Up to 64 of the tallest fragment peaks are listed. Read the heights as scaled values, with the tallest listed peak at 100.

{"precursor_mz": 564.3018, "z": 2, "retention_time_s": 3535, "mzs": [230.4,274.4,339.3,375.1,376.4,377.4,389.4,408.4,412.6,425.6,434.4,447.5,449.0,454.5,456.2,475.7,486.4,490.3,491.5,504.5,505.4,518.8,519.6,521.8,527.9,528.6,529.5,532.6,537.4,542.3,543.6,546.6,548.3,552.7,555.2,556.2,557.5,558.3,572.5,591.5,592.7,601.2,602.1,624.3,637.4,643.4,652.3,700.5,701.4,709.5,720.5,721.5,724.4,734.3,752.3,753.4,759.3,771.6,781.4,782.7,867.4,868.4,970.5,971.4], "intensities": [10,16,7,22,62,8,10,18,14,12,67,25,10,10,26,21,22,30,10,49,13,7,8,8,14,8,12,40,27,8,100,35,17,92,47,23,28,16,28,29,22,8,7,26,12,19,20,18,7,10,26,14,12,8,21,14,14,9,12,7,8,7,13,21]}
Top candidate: FIM(ox)ESGAK(tmt)
Assignment confidence: secure
Runners-up: none in contention
Modifications: oxidation on M3 and a TMT 6/10/11-plex tag on K8 | Share of listed intensity explained: 33% | Cleavages seen: 6 of 7 | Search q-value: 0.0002 | Species: Mus musculus | Residues the ladder does not order: F1-I2
Marked peaks: 376.4 -> y1, 447.5 -> y2, 504.5 -> y3, 591.5 -> y4, 720.5 -> y5, 867.4 -> y6, 434.4 -> y6²⁺, 408.4 -> b3, 537.4 -> b4, 624.3 -> b5, 752.3 -> b7, 734.3 -> b7-H2O, 555.2 -> parent-H2O²⁺, 377.4 -> y1+i, 505.4 -> y3+i, 721.5 -> y5+i

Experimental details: Origin (species): Mus musculus. Experimental condition: strain: C2C12; material: myoblast cells; treatment: APEX-galectin-1 proximity labeling; extract: streptavidin enrichment of biotinylated proteins. The protease here was trypsin. Spectra from Orbitrap Fusion, fragmentation method CID. Fragment tolerance: 0.5 m/z.